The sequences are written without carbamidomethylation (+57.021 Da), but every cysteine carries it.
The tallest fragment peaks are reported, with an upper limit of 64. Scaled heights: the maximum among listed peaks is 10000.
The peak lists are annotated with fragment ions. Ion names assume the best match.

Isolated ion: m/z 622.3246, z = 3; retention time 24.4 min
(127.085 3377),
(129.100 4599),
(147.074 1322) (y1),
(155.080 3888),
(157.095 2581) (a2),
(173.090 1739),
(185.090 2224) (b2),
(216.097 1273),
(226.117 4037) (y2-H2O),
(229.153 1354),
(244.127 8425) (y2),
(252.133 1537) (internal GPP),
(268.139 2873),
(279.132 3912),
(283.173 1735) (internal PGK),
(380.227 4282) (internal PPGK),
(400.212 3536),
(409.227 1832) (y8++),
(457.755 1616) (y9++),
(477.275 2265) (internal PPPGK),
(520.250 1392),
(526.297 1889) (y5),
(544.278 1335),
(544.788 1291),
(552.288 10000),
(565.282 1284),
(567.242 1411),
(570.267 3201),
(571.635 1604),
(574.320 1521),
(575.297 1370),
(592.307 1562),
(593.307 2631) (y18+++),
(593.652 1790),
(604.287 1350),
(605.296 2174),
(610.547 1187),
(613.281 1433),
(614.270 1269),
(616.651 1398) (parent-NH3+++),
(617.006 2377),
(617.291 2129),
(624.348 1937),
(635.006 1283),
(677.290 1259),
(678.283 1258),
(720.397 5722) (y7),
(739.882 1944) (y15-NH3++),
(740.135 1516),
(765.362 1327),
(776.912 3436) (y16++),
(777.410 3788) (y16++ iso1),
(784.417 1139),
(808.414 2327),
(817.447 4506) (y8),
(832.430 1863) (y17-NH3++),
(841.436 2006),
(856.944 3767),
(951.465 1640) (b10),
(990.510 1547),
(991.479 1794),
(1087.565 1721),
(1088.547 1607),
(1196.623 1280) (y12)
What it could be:
1. SPQGGNKPQGPPPPPGKPQ: very high
Formula: C82H129N25O25; Intensity explained: 41%; Bonds covered: 10 of 18; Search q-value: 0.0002; Protein: Basic salivary proline-rich protein 1 (PRB1, P04280); Protein positions: 40-58; Precursor neutral mass: 1863.952 Da; Residues the ladder does not order: G4-K7, P8-G10, P15-K17

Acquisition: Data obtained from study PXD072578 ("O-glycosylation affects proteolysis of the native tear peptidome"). This one is from Homo sapiens. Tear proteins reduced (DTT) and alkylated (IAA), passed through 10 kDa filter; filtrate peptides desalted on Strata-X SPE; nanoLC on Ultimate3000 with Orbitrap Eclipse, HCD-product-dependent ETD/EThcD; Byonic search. Conditions of this sample: material: tear fluid; extract: endogenous peptides (10 kDa filtrate). Enzyme: none (no digestion step). MS2 spectra: HCD, acquired on Orbitrap Eclipse.